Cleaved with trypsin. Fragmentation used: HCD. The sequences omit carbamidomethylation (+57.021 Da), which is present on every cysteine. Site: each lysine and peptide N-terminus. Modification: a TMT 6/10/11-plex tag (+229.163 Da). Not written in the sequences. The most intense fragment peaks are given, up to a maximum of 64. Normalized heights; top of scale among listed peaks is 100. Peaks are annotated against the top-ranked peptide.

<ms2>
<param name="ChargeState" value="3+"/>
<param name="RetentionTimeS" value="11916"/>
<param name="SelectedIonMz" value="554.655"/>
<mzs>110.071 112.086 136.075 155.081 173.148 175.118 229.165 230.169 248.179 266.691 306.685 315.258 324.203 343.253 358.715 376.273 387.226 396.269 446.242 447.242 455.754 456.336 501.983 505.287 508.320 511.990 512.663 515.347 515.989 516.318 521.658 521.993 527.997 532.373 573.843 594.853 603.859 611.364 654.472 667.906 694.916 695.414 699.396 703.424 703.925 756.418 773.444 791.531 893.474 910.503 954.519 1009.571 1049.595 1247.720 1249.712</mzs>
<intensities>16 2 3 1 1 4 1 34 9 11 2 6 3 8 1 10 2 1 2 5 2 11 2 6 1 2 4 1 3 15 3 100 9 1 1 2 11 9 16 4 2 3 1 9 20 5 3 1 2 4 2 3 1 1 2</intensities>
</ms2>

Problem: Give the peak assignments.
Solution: {"376.273": "y1", "532.373": "y2", "266.691": "y2++", "324.203": "y3++", "343.253": "b1", "456.336": "b2", "654.472": "b4", "791.531": "b5", "396.269": "b5++", "515.347": "y2-NH3", "358.715": "y4-H3PO4++", "773.444": "y5-H3PO4", "387.226": "y5-H3PO4++", "910.503": "y6-H3PO4", "455.754": "y6-H3PO4++", "1009.571": "y7-H3PO4", "505.287": "y7-H3PO4++", "611.364": "y9-H3PO4++", "594.853": "b9-H3PO4++", "315.258": "a1", "521.993": "p-H3PO4+++", "110.071": "H immonium", "112.086": "R-NH3 immonium", "230.169": "intact tag"}

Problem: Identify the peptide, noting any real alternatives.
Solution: LLVVHGS[Phospho]DRK
Match probability: 99%

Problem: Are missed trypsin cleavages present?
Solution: It contains 1, located after R9.